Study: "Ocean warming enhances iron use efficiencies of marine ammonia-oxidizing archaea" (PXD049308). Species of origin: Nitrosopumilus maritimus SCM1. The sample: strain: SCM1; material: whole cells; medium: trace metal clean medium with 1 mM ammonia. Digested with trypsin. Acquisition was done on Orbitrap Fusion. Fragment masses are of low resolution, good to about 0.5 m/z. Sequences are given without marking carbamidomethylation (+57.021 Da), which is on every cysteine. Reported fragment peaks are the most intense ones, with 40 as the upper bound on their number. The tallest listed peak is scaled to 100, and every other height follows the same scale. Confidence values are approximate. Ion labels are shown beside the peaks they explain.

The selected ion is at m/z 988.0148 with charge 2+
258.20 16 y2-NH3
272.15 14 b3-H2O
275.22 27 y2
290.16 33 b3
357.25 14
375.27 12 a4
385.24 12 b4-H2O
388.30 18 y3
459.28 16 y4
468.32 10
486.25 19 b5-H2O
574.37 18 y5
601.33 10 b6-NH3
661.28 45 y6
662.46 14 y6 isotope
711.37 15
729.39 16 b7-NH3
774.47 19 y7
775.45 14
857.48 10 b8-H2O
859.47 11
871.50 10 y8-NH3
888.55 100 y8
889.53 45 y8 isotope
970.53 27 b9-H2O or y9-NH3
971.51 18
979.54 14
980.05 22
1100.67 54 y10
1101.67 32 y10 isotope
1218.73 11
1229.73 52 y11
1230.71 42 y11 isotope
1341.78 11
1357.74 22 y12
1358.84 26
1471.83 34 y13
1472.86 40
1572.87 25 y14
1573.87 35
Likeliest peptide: MGTLTNQELVNLSDALQK
Confidence: very strong, 99%
Modifications: none
Error: +3.0 ppm
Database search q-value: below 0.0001
Taxon: Nitrosopumilus maritimus
Precursor neutral mass: 1974.015 Da